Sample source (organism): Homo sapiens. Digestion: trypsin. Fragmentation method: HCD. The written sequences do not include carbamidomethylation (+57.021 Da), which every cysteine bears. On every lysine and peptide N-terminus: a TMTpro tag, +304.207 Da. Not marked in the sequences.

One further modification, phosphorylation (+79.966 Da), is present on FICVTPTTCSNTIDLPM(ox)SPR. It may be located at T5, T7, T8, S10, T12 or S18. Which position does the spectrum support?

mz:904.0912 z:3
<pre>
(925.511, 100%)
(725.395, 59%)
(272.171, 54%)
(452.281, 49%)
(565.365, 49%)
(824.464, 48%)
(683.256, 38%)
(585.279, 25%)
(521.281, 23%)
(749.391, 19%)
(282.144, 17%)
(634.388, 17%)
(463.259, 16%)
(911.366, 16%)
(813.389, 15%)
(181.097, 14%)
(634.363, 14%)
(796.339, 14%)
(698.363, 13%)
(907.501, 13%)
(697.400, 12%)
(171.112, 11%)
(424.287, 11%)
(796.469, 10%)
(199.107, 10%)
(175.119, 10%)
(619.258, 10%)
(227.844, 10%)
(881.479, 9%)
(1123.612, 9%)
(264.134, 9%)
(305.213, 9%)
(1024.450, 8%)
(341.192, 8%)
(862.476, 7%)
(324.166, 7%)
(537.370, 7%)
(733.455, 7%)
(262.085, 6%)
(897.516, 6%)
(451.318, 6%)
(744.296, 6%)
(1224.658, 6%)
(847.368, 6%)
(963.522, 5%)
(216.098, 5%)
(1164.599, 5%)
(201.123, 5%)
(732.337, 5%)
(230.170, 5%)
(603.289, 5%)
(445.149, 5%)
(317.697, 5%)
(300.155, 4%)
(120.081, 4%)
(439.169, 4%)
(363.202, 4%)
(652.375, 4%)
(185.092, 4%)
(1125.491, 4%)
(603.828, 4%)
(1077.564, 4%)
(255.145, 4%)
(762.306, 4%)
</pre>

S18 bears the modification, and the peptide is FICVTPTTCSNTIDLPM(ox)S(ph)PR. The ion evidence from y5+ at 683.256, y6+ at 796.339 and y7+ at 911.366 matches a modified S18 and not a modification on T12. The ion evidence from y5+ at 683.256, y6+ at 796.339 and y7+ at 911.366 matches a modified S18 and not a modification on S10. The observation of y5+ at 683.256, y6+ at 796.339 and y7+ at 911.366 is consistent with S18 and inconsistent with T8.

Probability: 0.99
Labelled peaks:
- imm F, 120.081
- internal TP-CO, 171.112
- y1+, 175.119
- internal TP-H2O, 181.097
- internal TP, 199.107
- internal VT, 201.123
- internal NT, 216.098
- y2-NH3+, 255.145
- internal TC, 262.085
- y2+, 272.171
- internal TPT-H2O, 282.144
- internal TPT, 300.155
- tag ion, 305.213
- y3-H3PO4+, 341.192
- a1+, 424.287
- y3+, 439.169
- b1+, 452.281
- a2+, 537.370
- b2+, 565.365
- y5-H3PO4+, 585.279
- y5-CH4SO+, 619.258
- y5+, 683.256
- a3+, 697.400
- y6-H3PO4+, 698.363
- b3+, 725.395
- y6-CH4SO+, 732.337
- y6+, 796.339
- a4+, 796.469
- y7-H3PO4+, 813.389
- b4+, 824.464
- y7-CH4SO+, 847.368
- a5+, 897.516
- b5-H2O+, 907.501
- y7+, 911.366
- b5+, 925.511
- y8+, 1024.450
- b7+, 1123.612
- y9+, 1125.491
- b8+, 1224.658